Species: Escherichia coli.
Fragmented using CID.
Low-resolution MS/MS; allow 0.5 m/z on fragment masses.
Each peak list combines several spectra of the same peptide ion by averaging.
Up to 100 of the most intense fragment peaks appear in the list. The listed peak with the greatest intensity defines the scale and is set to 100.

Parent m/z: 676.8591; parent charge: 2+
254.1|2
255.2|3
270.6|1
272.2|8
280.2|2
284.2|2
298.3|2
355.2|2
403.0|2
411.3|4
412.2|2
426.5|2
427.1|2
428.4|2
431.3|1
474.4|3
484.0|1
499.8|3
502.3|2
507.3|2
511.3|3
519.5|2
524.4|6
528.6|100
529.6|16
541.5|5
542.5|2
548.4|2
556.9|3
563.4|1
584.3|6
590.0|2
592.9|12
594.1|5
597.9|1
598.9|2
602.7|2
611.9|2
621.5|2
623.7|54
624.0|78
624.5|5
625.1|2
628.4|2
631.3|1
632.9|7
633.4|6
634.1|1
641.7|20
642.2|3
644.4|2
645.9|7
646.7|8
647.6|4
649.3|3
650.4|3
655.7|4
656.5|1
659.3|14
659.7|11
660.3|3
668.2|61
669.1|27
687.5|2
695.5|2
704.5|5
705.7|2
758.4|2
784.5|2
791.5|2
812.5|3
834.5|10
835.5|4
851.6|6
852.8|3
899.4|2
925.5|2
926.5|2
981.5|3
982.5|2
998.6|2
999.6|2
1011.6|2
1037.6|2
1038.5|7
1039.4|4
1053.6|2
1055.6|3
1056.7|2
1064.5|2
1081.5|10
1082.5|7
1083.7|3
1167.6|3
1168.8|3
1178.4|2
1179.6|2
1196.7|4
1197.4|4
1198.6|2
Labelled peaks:
255.2  y_2-NH3
272.2  y_2
280.2  b_3-H2O
355.2  b_4
411.3  y_3-NH3
428.4  y_3
502.3  b_5
524.4  y_4-NH3
528.6  y_8²⁺
541.5  y_4
542.5  y_4 isotope
592.9  y_9²⁺
641.7  y_10²⁺
649.3  b_6
668.2  p-H2O²⁺
687.5  y_5-NH3
704.5  y_5
812.5  b_7
834.5  y_6-NH3
835.5  y_6-NH3 isotope
851.6  y_6
1055.6  y_8
1056.7  y_8 isotope
1081.5  b_9
1082.5  b_9 isotope
1167.6  y_9-NH3
First choice: APEGFFYLRPR
Match confidence: 0.99
Not ruled out: none close
PTMs: none
Chemical formula: C65H93N17O15
Monoisotopic mass: 1351.7037 Da
Share of listed intensity explained: 43%
Residues whose order the peaks leave open: P10-R11